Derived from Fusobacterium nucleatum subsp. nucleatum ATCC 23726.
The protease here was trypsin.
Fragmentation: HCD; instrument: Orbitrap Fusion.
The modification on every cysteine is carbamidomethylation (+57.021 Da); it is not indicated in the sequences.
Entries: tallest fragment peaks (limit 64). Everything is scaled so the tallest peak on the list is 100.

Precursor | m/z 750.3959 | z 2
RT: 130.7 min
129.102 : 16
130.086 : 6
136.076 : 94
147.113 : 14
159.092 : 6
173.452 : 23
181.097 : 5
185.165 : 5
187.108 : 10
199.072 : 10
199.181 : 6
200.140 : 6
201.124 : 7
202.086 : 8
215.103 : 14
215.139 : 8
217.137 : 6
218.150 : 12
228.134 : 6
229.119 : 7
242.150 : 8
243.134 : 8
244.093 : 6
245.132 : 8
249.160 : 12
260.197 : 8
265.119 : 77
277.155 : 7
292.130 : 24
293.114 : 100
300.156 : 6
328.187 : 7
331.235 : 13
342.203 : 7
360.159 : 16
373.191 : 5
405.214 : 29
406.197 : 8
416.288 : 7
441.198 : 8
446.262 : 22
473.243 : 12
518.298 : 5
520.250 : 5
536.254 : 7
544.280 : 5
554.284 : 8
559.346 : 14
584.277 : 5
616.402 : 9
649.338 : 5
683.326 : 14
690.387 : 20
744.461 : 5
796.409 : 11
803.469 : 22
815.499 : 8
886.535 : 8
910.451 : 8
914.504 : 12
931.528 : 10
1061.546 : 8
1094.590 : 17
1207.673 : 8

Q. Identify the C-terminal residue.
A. Lysine (K)

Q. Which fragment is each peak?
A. b2 (293.114) | Y immonium (136.076) | a2 (265.119) | internal IYQ (405.214) | internal YQ (292.130) | y4 (446.262) | y7 (803.469) | y6 (690.387) | y9 (1094.590) | y1-H2O (129.102) | internal MID (360.159) | y5 (559.346) | y1 (147.113) | y3 (331.235) | y8-NH3 (914.504) | internal LMID (473.243) | internal IY-CO (249.160) | y2 (218.150) | y8 (931.528) | internal LM (245.132) | internal EI (243.134) | internal QL (242.150) | b3 (406.197) | y10 (1207.673) | internal EI-CO (215.139) | y2-NH3 (201.124) | internal ID (229.119) | internal IY (277.155) | internal IDL (342.203) | internal YQLM (536.254) | internal LM-CO (217.137) | y1-NH3 (130.086) | internal DLA (300.156) | y2-H2O (200.140) | internal QLM (373.191) | internal IYQL (518.298)

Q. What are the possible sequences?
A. YEIYQLMIDLAK
Match confidence: very high
Alternatives: none

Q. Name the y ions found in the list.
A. y1, y2, y3, y4, y5, y6, y7, y8, y9 and y10.

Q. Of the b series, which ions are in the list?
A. b2 and b3.

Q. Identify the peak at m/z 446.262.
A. At m/z 446.262: y4, corresponding to the last 4 residues (DLAK), charge 1+.

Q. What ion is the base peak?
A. The m/z 293.114 peak is b2, meaning the first 2 residues (YE), charge 1+.